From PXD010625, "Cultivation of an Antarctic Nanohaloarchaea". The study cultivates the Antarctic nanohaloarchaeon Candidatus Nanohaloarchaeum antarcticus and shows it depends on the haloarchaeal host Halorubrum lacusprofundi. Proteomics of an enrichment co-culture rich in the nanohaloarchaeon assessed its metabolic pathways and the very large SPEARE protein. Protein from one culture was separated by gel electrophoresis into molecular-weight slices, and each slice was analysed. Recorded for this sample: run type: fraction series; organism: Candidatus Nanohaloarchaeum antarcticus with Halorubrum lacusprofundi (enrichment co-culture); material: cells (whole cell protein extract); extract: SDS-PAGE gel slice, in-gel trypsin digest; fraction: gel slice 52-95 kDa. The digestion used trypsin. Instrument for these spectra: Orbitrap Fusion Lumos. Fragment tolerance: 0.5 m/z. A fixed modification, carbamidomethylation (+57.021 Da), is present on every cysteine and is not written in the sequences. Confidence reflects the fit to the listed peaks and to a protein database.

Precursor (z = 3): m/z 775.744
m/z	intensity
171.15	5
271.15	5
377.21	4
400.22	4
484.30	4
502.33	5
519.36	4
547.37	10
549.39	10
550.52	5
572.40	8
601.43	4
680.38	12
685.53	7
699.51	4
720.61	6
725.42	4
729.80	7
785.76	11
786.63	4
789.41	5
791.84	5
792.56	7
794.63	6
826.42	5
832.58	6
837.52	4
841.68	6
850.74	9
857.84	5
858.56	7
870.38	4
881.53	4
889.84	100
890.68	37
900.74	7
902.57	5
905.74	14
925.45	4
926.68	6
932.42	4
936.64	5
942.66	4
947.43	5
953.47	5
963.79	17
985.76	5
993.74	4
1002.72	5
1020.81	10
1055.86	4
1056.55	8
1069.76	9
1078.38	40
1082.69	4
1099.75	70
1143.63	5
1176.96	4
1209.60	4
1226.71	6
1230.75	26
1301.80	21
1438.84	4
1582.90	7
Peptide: AVDNFPVSGHAMPIGFIQAVVR
Confidence: 99%
Chemical formula: C106H165N29O28S; Theoretical neutral mass: 2324.2100 Da; Share of listed intensity explained: 58%; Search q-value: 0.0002; Observed mass: 2324.210 Da; Order taken from the database: A1-V2, S8-G9, I14-G15, Q18-R22
Annotated peaks: {"572.40": "y(5)", "685.53": "y(6)", "832.58": "y(7)", "1002.72": "y(9)", "1099.75": "y(10)", "1230.75": "y(11)", "1301.80": "y(12)", "1438.84": "y(13)", "1582.90": "y(15)", "841.68": "y(16)++", "963.79": "y(18)++", "1020.81": "y(19)++", "1078.38": "y(20)++", "171.15": "b(2)", "400.22": "b(4)", "547.37": "b(5)", "1226.71": "b(12)", "1082.69": "y(10)-NH3", "725.42": "b(7)-H2O", "870.38": "b(9)-NH3", "1209.60": "b(12)-NH3", "519.36": "a(5)", "889.84": "y(17)++ or y(8)"}